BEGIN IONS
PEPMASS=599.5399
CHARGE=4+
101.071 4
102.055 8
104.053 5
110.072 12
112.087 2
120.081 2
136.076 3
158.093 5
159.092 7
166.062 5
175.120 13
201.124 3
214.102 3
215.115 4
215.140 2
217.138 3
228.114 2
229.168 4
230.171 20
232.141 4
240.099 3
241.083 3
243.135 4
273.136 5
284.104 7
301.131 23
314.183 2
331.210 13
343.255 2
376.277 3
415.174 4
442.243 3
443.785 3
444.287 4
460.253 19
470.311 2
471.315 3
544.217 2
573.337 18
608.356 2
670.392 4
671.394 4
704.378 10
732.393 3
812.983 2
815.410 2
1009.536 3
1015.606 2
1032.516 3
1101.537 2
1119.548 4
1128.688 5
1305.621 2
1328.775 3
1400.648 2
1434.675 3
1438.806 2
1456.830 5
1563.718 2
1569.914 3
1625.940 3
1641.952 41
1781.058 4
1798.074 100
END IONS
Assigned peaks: b2 = 301.131, intact tag = 230.171, y4 = 460.253, y5 = 573.337, y3 = 331.210, y1 = 175.120, Imm-H = 110.072, y6 = 704.378, Imm-E = 102.055, Imm-W = 159.092, a2 = 273.136, Imm-M = 104.053, y1-NH3 = 158.093, y2-NH3 = 215.115, y2 = 232.141, Imm-Q = 101.071, b3 = 415.174, b7 = 1119.548, y4-H2O = 442.243, Imm-Y = 136.076, b6 = 1032.516, b9 = 1434.675, internal-NEMK(+229.16) = 732.393, b8 = 1305.621, b10 = 1563.718, Imm-R-NH3 = 112.087, y3-NH3 = 314.183, y7-NH3 = 815.410, b7-H2O = 1101.537, b4 = 544.217
Best hit: YHNEMK(+229.16)SWEEQMIEVGR [99%]
PTMs: a TMT 6/10/11-plex tag on K6 | Error: +0.2 ppm | Bond coverage: 14 of 16 | From protein: Transcription factor A, mitochondrial (TFAM, Q00059) | Organism: Homo sapiens

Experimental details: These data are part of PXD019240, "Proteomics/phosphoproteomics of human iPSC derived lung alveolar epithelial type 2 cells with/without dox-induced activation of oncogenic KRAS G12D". Source species: Homo sapiens. Sample details: strain: iPSC line with NKX2-1 GFP and SFTPC tdTomato reporters; material: iPSC-derived alveolar epithelial type 2 cells; genotype: doxycycline-inducible KRAS G12D in AAVS1; extract: whole proteome; tmt mix: doxycycline vs vehicle. Protease: trypsin. Measurements were performed with Q Exactive HF-X as the instrument. Fragments with a clear isotope pattern were recalculated as singly charged ions.